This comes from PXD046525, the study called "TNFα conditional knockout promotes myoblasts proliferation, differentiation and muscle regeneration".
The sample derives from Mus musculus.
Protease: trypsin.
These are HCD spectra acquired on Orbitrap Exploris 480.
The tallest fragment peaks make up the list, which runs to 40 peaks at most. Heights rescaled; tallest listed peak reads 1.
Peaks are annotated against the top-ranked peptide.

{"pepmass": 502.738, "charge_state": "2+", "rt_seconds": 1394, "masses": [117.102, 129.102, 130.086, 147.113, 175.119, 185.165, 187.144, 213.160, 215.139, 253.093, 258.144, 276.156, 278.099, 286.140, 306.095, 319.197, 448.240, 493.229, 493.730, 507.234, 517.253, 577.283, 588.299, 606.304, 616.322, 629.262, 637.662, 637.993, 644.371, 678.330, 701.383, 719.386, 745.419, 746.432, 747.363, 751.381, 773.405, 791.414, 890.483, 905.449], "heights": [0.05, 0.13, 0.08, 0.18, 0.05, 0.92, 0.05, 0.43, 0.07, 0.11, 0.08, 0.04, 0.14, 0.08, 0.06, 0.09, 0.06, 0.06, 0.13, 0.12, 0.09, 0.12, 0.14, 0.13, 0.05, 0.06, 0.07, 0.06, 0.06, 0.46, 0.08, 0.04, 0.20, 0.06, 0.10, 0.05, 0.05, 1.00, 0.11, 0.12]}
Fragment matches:
175.119: y(1)
517.253: y(4)
616.322: y(5)
747.363: y(6)
493.730: precursor-H2O 2+
Sequence: QEMVNMPR
Est. probability: 0.90
Also possible: n/a
Modified residues: none; Elemental formula: C40H69N13O13S2; Bond coverage: 4 of 7; Protein match: Focadhesin (Focad, A2AKG8); Observed mass: 1003.461 Da; Residues whose order the peaks leave open: Q1-E2, N5-P7
Another precursor seems to contribute: LVITEETAK, 2+, precursor 502.29. Ions: y(1) 147.113, b(2) 213.160, y(3) 319.197, y(4) 448.240, y(5) 577.283, y(6) 678.330, y(7) 791.414, y(8) 890.483